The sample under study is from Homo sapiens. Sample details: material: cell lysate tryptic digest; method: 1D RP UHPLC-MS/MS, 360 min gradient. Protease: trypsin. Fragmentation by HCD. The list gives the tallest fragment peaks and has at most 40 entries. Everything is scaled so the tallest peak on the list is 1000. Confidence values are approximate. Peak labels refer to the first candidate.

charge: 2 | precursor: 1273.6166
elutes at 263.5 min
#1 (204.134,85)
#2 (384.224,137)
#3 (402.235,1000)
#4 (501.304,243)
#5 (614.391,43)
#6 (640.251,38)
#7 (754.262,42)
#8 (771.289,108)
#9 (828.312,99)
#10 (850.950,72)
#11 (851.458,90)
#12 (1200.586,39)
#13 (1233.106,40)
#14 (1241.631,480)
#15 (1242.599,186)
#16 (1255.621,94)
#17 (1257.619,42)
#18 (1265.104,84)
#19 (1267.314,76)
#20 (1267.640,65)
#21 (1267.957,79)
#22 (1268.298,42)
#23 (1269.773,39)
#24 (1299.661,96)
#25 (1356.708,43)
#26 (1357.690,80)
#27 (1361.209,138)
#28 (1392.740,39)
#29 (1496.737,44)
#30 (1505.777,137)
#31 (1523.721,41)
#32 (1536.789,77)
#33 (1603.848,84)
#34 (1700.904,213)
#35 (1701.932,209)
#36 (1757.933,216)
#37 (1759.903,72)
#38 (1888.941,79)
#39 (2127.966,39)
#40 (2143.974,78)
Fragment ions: 402.235 [y4]; 501.304 [y5]; 1757.933 [y17]; 1700.904 [y16]; 384.224 [y4-H2O]; 771.289 [b7-NH3]; 828.312 [b8-NH3]; 851.458 [y16^2+ isotope]; 204.134 [y2]; 1603.848 [y15]; 1888.941 [y18]; 2143.974 [b20]; 850.950 [y16^2+]; 614.391 [y6]; 1392.740 [y12]; 640.251 [b6-NH3]
Likeliest peptide: GQGNWNMGPPGGLQEFNFIVPTGK picked at isotope +1
Est. probability: 0.30
Runners-up: GQGNWN[Deamidated]MGPPGGLQEFNFIVPTGK 0.25; GQGN[Deamidated]WNMGPPGGLQEFNFIVPTGK 0.20; GQ[Deamidated]GNWNMGPPGGLQEFNFIVPTGK 0.10
Protein match: Far upstream element-binding protein 1 (FUBP1, Q96AE4) | Protein positions: 364-387 | Species: Homo sapiens | Precursor neutral mass: 2545.219 Da (M+1 peak)